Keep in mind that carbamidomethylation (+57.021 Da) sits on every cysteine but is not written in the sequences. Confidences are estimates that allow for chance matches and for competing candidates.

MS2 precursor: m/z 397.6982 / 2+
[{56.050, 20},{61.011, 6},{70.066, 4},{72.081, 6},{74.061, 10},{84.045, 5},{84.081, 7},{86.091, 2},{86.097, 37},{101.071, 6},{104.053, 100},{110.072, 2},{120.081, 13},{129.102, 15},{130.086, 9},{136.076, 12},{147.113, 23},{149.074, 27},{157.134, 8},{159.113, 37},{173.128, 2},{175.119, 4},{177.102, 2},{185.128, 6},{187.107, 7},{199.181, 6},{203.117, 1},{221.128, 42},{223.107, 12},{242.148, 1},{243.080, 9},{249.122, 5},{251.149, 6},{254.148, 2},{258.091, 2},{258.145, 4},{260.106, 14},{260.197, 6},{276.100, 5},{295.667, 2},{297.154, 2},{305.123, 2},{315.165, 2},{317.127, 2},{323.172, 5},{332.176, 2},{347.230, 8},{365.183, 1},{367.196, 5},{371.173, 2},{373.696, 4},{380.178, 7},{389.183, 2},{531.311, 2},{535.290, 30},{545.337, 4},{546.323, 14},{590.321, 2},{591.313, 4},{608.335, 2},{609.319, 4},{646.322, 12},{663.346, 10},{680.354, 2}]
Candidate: MQGMSIK
Estimated probability: 99%
Molecular formula: C32H59N9O10S2 | Theoretical neutral mass: 793.3826 Da | Cleavages seen: 6 of 6 | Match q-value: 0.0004 | From protein: Cytochrome c oxidase subunit NDUFA4 (PSYICH_LOCUS13313, A0A9P0GJA9) | Position in protein: 1-7 | Organism: Psylliodes chrysocephalus | Order taken from the database: none
Annotated peaks: 84.045 -> Imm-Q-NH3, 84.081 -> Imm-K-NH3, 86.097 -> Imm-L/I, 101.071 -> Imm-Q, 104.053 -> Imm-M, 129.102 -> y(1)-H2O, 130.086 -> y(1)-NH3, 147.113 -> y(1), 243.080 -> b(2)-NH3, 258.091 -> GMS-H2O internal, 260.106 -> b(2), 260.197 -> y(2), 276.100 -> GMS internal, 317.127 -> b(3), 323.172 -> y(6)-H2O²⁺, 332.176 -> y(6)²⁺, 347.230 -> y(3), 389.183 -> p-NH3²⁺, 535.290 -> y(5), 646.322 -> y(6)-NH3, 663.346 -> y(6)

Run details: Derived from Psylliodes chrysocephalus. Experimental condition: material: whole body, adult females (pool of 4). Proteolytic enzyme: trypsin. Data were collected with HCD fragmentation on Q Exactive.